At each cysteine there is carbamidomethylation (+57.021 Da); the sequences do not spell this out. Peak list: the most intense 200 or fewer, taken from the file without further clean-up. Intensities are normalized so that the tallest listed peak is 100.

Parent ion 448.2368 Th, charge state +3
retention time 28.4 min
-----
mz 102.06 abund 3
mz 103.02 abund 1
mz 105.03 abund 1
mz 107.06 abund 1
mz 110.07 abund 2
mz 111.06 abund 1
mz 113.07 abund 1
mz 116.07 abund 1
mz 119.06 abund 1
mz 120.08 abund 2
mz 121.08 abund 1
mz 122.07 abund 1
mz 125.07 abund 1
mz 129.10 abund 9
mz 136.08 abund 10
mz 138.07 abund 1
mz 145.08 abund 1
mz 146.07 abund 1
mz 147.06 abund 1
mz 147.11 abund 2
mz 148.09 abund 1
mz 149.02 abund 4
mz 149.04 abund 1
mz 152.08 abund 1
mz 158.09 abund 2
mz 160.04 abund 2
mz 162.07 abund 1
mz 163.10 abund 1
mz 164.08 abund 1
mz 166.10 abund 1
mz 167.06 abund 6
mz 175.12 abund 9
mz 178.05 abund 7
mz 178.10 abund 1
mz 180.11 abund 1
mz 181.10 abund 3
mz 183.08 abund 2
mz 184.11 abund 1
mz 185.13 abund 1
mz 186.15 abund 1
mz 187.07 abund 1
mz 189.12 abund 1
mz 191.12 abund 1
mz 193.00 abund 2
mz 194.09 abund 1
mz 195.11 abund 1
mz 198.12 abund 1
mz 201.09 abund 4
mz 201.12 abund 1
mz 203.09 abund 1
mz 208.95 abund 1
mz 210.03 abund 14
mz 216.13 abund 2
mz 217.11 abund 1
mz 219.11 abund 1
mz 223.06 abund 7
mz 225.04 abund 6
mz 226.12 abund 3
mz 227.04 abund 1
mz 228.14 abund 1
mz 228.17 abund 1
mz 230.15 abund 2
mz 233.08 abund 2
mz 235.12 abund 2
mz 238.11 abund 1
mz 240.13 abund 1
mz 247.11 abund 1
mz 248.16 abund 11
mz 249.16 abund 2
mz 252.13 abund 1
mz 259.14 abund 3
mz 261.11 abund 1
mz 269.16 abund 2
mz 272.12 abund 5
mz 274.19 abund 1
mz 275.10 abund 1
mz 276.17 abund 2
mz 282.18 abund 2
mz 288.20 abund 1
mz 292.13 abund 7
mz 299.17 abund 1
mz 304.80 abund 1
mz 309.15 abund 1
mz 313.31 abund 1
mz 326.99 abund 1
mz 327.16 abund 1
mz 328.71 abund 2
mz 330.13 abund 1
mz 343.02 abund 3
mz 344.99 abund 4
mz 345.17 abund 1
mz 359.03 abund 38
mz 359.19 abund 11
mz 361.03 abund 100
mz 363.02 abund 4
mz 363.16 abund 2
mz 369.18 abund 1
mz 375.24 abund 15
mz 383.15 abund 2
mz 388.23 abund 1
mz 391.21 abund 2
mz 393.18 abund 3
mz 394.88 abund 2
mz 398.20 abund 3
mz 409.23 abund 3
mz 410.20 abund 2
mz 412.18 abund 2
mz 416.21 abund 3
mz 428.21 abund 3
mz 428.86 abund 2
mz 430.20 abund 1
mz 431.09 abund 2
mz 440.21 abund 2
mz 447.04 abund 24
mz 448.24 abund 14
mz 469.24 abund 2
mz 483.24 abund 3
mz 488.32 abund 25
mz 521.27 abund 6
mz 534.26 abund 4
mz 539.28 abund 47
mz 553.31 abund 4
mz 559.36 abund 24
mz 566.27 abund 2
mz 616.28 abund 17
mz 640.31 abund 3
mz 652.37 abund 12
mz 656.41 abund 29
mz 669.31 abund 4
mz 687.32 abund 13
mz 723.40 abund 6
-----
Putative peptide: ADKDQEPALVTR
Estimated confidence: 0.99
Modifications: none; Precursor mass error: -0.2 ppm; From protein: Glycerol-3-phosphate acyltransferase (CHLRE_06g273250v5, H9CTH0); Protein's organism: Chlamydomonas reinhardtii; Cleavage: one end was not made by the enzyme; Order taken from the database: A1-D2, K3-D4, Q5-E6
Matched peaks: 175.12 y_1 +R; 276.17 y_2 +T; 375.24 y_3 +V; 488.32 y_4 +L; 559.36 y_5 +A; 656.41 y_6 +P; 328.71 y_6²⁺; 187.07 b_2 +AD; 430.20 b_4 +KD; 158.09 y_1-NH3; 259.14 y_2-NH3; 412.18 b_4-H2O; 448.24 p³⁺; 102.06 immonium E

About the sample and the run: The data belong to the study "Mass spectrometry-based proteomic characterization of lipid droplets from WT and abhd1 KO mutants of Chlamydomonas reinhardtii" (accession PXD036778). The sample is from Chlamydomonas reinhardtii. Conditions of this sample: material: isolated lipid droplets; treatment: nitrogen starvation; genotype: abhd1-1 knockout. The sample was digested using trypsin. Acquisition instrument: Q Exactive HF.